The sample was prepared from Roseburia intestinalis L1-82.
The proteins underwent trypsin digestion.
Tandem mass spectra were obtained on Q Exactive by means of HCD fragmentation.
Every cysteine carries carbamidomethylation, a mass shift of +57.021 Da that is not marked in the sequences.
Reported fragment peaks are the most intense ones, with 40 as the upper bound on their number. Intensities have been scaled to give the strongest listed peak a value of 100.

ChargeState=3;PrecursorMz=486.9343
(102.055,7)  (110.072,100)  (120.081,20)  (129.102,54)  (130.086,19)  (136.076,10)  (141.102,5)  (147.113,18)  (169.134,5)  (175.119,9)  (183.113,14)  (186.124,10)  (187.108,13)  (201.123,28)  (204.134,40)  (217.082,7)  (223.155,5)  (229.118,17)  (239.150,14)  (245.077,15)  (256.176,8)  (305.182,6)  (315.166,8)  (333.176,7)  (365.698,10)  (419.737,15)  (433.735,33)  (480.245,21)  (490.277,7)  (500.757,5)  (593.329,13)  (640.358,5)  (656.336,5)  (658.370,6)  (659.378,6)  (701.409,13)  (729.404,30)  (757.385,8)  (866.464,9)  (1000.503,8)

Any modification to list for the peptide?
No.

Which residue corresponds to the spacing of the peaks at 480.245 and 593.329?
The spacing of 113.084 matches leucine or isoleucine (L/I), whose residue mass is 113.084.

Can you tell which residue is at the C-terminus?
That is lysine (K).

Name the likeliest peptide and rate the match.
#1 VRPFGTAHIFEGK (near certain, 99%)

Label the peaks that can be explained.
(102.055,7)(imm E)  (110.072,100)(imm H)  (120.081,20)(b2-NH3^2)  (129.102,54)(y1-H2O)  (130.086,19)(y1-NH3)  (136.076,10)(?)  (141.102,5)(?)  (147.113,18)(y1)  (169.134,5)(?)  (175.119,9)(?)  (183.113,14)(?)  (186.124,10)(y2-H2O)  (187.108,13)(y2-NH3)  (201.123,28)(?)  (204.134,40)(y2)  (217.082,7)(?)  (223.155,5)(?)  (229.118,17)(?)  (239.150,14)(b2-NH3)  (245.077,15)(?)  (256.176,8)(b2)  (305.182,6)(?)  (315.166,8)(y3-H2O)  (333.176,7)(y3)  (365.698,10)(y6^2)  (419.737,15)(?)  (433.735,33)(b8^2)  (480.245,21)(y4)  (490.277,7)(b9^2)  (500.757,5)(?)  (593.329,13)(y5)  (640.358,5)(b6-H2O)  (656.336,5)(?)  (658.370,6)(b6)  (659.378,6)(?)  (701.409,13)(a7)  (729.404,30)(b7)  (757.385,8)(?)  (866.464,9)(b8)  (1000.503,8)(?)
Probable second peptide in the scan: LDEVGSVTHDVTGK [z=3] - 229.12 b2 | 305.18 y3 | 656.34 y6 | 757.39 y7 | 1000.50 y10